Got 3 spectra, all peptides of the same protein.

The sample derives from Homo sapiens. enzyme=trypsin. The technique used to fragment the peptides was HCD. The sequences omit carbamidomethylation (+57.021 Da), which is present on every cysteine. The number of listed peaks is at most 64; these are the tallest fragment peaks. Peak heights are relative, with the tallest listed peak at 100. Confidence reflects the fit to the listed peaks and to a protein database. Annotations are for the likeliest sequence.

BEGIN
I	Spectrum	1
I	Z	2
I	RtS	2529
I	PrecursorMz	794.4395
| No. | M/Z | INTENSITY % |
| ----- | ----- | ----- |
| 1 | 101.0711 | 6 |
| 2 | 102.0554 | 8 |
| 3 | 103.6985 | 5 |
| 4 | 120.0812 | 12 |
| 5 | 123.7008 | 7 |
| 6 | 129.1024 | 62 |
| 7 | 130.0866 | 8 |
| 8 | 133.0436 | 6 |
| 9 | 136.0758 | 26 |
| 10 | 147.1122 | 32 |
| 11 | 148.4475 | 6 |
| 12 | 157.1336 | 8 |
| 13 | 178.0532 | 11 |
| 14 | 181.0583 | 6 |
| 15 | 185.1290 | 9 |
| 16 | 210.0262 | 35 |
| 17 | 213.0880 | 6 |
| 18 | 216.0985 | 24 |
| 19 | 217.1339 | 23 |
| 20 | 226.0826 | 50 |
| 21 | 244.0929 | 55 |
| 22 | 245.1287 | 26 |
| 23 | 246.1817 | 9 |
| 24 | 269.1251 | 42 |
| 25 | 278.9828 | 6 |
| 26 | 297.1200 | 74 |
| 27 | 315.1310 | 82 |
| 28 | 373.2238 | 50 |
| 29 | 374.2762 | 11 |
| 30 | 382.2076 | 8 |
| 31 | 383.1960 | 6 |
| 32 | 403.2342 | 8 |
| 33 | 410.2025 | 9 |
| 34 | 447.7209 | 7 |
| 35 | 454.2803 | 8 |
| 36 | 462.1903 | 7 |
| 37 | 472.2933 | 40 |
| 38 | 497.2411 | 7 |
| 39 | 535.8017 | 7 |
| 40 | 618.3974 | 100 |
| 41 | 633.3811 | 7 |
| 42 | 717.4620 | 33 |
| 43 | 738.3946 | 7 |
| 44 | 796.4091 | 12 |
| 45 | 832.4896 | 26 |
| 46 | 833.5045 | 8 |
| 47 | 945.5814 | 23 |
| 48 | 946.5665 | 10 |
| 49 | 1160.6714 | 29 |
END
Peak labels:
Imm-Q: 101.0711
a1: 102.0554
Imm-F: 120.0812
y1-H2O: 129.1024
y1-NH3: 130.0866
y1: 147.1122
int AL-CO: 157.1336
int AL: 185.1290
a2: 216.0985
int PF-CO: 217.1339
b2-H2O: 226.0826
b2: 244.0929
int PF: 245.1287
y2: 246.1817
b3-H2O: 297.1200
b3: 315.1310
int PFK: 373.2238
y3: 374.2762
b4-H2O: 410.2025
int VPFK: 472.2933
b5-H2O: 497.2411
y5: 618.3974
y6: 717.4620
y7: 832.4896
y8: 945.5814
y10: 1160.6714
Sequences that fit: {"ENALSQLDVPFKVK": "99%"}

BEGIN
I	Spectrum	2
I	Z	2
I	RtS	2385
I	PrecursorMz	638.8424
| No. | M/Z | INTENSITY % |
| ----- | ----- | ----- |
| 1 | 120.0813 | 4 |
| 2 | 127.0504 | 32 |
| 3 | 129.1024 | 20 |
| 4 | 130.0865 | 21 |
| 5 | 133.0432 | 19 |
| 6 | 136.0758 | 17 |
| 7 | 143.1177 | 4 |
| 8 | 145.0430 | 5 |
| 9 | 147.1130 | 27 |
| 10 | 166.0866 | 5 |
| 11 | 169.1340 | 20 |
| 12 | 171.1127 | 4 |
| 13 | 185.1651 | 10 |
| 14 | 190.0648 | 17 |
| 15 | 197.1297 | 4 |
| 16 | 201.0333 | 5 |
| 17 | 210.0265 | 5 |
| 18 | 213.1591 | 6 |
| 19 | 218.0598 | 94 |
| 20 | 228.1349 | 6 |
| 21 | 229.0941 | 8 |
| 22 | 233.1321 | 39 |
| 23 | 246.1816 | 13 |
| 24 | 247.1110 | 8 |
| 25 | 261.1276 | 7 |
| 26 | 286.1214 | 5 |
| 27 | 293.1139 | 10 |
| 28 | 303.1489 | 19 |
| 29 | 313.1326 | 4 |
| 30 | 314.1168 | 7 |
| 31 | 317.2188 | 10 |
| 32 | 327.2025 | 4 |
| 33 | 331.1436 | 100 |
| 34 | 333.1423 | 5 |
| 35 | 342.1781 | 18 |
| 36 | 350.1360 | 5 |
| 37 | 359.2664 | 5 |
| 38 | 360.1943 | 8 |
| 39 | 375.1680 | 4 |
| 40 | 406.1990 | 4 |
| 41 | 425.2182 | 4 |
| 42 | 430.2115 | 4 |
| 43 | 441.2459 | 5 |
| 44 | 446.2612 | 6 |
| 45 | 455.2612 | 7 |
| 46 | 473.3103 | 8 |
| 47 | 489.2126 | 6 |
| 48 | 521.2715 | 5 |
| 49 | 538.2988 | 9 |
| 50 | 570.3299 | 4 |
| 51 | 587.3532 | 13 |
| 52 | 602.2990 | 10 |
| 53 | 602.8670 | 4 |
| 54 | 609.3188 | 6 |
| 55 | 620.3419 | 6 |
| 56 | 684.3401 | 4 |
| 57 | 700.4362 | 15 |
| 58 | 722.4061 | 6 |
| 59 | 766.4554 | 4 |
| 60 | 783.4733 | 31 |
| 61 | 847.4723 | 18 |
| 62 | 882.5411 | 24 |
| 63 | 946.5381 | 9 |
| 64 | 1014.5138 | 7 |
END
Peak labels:
y1-H2O: 129.1024
y1-NH3: 130.0865
a1: 133.0432
int GL-CO: 143.1177
y1: 147.1130
int GL: 171.1127
int LV-CO: 185.1651
a2: 190.0648
int LV: 213.1591
b2: 218.0598
int LN: 228.1349
int NN: 229.0941
int M[+15.9949]L-CO: 233.1321
y2: 246.1816
int VM[+15.9949]: 247.1110
int M[+15.9949]L: 261.1276
a3: 303.1489
b3-H2O: 313.1326
int NLV: 327.2025
b3: 331.1436
int LNN: 342.1781
y3: 359.2664
int LVM[+15.9949]: 360.1943
int M[+15.9949]LN: 375.1680
b4: 430.2115
int NNLV: 441.2459
int LNNL: 455.2612
y4: 473.3103
int M[+15.9949]LNN: 489.2126
y5-NH3: 570.3299
y5: 587.3532
y6: 700.4362
y7-CH4SO: 783.4733
y7: 847.4723
y8-CH4SO: 882.5411
y8: 946.5381
Sequences that fit: {"CGLVM[+15.9949]LNNLVK": "99%"}

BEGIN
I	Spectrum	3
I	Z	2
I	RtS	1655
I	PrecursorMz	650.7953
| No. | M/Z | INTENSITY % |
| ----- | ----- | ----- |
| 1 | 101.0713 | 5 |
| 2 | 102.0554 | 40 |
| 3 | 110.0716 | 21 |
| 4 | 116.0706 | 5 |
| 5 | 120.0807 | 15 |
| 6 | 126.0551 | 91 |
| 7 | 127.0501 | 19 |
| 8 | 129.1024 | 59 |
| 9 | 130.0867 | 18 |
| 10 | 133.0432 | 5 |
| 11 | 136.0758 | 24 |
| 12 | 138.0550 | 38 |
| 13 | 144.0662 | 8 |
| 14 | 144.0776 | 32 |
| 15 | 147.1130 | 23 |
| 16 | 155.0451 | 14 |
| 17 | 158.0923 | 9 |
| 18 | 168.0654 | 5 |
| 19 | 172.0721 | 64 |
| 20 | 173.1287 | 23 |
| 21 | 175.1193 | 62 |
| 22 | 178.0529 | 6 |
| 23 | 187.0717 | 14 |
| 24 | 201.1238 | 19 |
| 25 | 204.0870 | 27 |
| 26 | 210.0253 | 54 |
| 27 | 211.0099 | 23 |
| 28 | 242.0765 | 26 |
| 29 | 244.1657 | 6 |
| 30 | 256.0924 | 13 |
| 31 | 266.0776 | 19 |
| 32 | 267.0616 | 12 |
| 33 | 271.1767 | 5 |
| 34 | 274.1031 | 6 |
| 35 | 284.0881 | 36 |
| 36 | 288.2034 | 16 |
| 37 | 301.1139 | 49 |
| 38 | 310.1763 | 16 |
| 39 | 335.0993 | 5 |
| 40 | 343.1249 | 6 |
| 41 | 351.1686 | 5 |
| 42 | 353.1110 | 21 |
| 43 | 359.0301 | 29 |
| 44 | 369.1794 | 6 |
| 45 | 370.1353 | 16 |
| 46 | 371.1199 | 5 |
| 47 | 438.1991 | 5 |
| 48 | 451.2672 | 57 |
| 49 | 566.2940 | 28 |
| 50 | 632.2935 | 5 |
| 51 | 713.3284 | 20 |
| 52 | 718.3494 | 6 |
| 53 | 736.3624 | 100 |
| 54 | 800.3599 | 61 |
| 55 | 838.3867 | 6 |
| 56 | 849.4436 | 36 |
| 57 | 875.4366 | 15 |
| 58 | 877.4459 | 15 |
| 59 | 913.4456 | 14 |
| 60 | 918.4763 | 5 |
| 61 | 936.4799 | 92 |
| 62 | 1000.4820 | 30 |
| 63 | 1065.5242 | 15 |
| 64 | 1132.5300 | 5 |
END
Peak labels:
Imm-E: 102.0554
Imm-Y: 136.0758
a2: 144.0776
b2-NH3: 155.0451
y1-NH3: 158.0923
b2: 172.0721
y1: 175.1193
int GES-H2O: 256.0924
y2-NH3: 271.1767
int GES: 274.1031
b3-NH3: 284.0881
y2: 288.2034
b3: 301.1139
b4-H2O: 370.1353
b4-NH3: 371.1199
y3: 451.2672
y4: 566.2940
y5: 713.3284
y6-CH4SO: 736.3624
y6: 800.3599
y7-CH4SO: 849.4436
y7: 913.4456
y8-CH4SO: 936.4799
y8: 1000.4820
y9-CH4SO: 1065.5242
Sequences that fit: {"NGESLSM[+15.9949]DYIR": "99%"}

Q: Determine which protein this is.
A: Intermembrane lipid transfer protein VPS13A (VPS13A, Q96RL7).